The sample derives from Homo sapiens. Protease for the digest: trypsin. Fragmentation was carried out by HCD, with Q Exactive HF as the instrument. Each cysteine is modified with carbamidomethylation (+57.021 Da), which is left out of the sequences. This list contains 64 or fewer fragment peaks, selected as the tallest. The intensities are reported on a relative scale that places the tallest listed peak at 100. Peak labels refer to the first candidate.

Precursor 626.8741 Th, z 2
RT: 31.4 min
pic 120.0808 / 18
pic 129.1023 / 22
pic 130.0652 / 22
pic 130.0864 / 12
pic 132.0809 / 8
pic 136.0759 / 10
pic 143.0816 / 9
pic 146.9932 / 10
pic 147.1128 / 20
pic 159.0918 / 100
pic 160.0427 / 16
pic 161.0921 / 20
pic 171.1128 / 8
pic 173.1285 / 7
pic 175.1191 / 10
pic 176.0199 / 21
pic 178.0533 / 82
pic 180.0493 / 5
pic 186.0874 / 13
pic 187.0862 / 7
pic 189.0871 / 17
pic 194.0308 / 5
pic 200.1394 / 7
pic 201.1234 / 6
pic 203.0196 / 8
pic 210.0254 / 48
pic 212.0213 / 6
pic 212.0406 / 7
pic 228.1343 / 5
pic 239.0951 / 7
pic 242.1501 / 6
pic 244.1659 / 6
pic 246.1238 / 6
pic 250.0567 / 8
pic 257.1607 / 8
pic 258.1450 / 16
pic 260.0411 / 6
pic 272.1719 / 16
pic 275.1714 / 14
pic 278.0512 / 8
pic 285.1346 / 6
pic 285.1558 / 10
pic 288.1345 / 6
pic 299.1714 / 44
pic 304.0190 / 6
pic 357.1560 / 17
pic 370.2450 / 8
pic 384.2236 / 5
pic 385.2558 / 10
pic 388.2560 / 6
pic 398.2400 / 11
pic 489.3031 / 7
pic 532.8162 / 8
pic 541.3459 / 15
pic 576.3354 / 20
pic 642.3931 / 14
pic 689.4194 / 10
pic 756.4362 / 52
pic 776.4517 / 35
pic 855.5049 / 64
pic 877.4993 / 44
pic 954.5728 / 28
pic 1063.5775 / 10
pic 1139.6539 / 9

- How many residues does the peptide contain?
  The peptide has 12 residues.

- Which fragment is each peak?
  175.12 y1, 272.17 y2, 385.26 y3, 541.35 y5, 642.39 y6, 756.44 y7, 855.50 y8, 954.57 y9, 1139.65 y11, 171.11 b2, 299.17 b3, 398.24 b4, 532.82 y10-H2O++, 370.25 a4, 258.15 internal TGV, 285.16 internal GQV, 384.22 internal GQVV

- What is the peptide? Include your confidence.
  IGQVVNTGVLPR
Reliability: secure, 99%
Probably co-isolated: TSWTSLSTIQK [z=2] - 147.11 y1, 189.09 b2, 275.17 y2, 388.26 y3, 489.30 y4, 576.34 y5, 689.42 y6, 776.45 y7, 877.50 y8, 1063.58 y9